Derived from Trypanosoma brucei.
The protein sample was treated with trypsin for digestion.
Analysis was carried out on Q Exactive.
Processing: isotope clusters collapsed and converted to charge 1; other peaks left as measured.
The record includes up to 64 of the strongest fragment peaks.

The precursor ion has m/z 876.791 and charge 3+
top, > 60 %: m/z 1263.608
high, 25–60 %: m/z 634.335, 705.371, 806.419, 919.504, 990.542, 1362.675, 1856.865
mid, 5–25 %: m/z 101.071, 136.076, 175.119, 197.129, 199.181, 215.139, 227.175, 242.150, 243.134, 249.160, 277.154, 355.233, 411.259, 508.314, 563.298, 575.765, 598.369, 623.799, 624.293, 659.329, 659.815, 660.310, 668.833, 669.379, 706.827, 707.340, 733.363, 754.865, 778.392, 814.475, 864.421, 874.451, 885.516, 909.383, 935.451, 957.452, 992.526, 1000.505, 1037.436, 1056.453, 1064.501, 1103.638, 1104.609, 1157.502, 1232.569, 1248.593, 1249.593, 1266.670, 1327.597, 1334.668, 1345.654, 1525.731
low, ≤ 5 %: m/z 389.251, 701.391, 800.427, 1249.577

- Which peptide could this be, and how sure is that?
  1. ILQSAQHNQQDVYIALTAAC(+71.04)TLR (0.90)

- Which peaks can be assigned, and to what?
  y1 = 175.12 | y3 = 389.25 | y4 = 563.30 | y5 = 634.34 | y6 = 705.37 | y7 = 806.42 | y8 = 919.50 | y9 = 990.54 | b2 = 227.18 | b3 = 355.23 | b11 = 1263.61 | b12 = 1362.68 | b13 = 1525.73 | b8-18 = 874.45 | b11-17^2 = 623.80 | b12-17 = 1345.65 | b13-17^2 = 754.87 | a2 = 199.18 | int. LT-18 = 197.13 | int. LT = 215.14 | int. LQ = 242.15 | int. YI-28 = 249.16 | int. YI = 277.15 | immonium Q = 101.07 | immonium Y = 136.08

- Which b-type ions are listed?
  b2, b3, b11, b12 and b13.

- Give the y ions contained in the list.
  y1, y3, y4, y5, y6, y7, y8 and y9.

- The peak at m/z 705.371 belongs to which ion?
  It is y6 at m/z 705.371: the last 6 residues (AACTLR), charge 1+.

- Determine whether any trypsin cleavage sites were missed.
  Zero missed sites.